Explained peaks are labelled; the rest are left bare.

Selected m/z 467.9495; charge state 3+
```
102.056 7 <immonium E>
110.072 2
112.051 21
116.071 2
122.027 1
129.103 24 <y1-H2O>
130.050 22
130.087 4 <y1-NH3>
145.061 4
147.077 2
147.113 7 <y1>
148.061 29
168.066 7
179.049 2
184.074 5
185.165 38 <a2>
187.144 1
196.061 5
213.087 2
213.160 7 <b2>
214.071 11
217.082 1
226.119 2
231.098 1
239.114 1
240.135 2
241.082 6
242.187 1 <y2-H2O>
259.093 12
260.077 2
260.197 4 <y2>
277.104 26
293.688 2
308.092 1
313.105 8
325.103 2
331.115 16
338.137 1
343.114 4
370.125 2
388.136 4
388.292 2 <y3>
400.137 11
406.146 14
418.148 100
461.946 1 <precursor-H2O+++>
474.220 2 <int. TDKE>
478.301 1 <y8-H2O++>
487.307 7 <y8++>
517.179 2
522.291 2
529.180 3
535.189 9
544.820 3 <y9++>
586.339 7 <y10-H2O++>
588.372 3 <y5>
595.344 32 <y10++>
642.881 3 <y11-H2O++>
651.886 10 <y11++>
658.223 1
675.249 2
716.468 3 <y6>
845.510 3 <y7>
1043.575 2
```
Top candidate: VITDKEKAEKLK
Confidence: 0.99
Next best: -
PTMs: none | Monoisotopic mass: 1400.8239 Da | Organism: Mus musculus | Measured neutral mass: 1400.827 Da | Order not fixed by the main ion series: A8-E9

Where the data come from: The sample derives from Mus musculus. Sample details: material: liver; strain: C57BL/KS; genotype: Lepr db/+; health: lean control; time: age 15 weeks. Peptides analyzed as is, no protease digest. The data were collected using HCD fragmentation.